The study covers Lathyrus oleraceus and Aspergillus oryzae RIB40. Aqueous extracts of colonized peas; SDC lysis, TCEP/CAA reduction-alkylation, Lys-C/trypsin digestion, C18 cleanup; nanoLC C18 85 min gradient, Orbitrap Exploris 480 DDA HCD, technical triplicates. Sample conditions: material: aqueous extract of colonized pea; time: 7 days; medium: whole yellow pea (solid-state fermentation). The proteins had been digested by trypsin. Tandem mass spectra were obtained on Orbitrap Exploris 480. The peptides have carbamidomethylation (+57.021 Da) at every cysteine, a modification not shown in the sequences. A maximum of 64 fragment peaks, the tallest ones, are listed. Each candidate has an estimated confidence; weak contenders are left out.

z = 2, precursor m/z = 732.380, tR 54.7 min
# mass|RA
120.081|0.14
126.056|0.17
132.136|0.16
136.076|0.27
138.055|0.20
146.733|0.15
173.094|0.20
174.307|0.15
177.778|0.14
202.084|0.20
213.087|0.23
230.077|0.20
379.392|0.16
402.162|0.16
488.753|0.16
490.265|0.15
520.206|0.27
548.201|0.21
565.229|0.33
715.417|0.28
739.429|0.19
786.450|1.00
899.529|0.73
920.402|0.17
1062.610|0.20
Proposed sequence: ATDNYIANAAAAVAK
Match probability: 0.90
PTMs: none; Chemical formula: C63H102N18O22; Theoretical neutral mass: 1462.7416 Da; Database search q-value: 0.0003; Species: Aspergillus oryzae; Neutral mass: 1462.745 Da
Identified fragments: 786.450: y9+, 899.529: y10+, 565.229: b5+, 715.417: y8+, 136.076: imm Y, 548.201: b5-NH3+, 173.094: b2+, 1062.610: y11+, 202.084: DN-CO internal, 230.077: DN internal, 402.162: b4+